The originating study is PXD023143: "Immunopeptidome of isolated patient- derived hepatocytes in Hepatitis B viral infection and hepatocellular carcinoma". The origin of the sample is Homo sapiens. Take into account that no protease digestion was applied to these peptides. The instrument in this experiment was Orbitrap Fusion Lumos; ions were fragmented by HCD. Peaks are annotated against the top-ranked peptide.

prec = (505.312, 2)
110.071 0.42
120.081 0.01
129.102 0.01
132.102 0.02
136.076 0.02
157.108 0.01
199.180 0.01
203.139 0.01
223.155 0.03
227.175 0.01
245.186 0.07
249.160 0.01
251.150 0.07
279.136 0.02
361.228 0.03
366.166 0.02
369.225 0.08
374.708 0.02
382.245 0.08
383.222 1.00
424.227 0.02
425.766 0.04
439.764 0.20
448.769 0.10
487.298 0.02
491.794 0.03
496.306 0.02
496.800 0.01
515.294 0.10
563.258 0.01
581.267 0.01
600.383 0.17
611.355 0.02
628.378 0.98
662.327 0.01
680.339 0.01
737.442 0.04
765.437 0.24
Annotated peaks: {"y1": 132.10, "y2": 245.19, "y3": 382.25, "b5": 515.29, "b6": 628.38, "b7": 765.44, "b7^2": 383.22, "b8^2": 439.76, "y2-18": 227.18, "b6-17": 611.36, "b7-17^2": 374.71, "a5": 487.30, "a6": 600.38, "a7": 737.44, "precursor-18^2": 496.31, "precursor-17^2": 496.80, "internal IH-28": 223.16, "internal IH": 251.15, "immonium H": 110.07}
Rank 1: RVTSAIHLI, high, 99%
Mods: none
Chemical formula: C45H80N14O12
Calculated monoisotopic mass: 1008.6080 Da
Matched intensity: 88%
Bonds covered: 4 of 8
Protein match: 60S ribosomal export protein NMD3 (NMD3, Q96D46)
Location: 276-284
Species: Homo sapiens
Measured neutral mass: 1008.609 Da
Residues the ladder does not order: R1-A5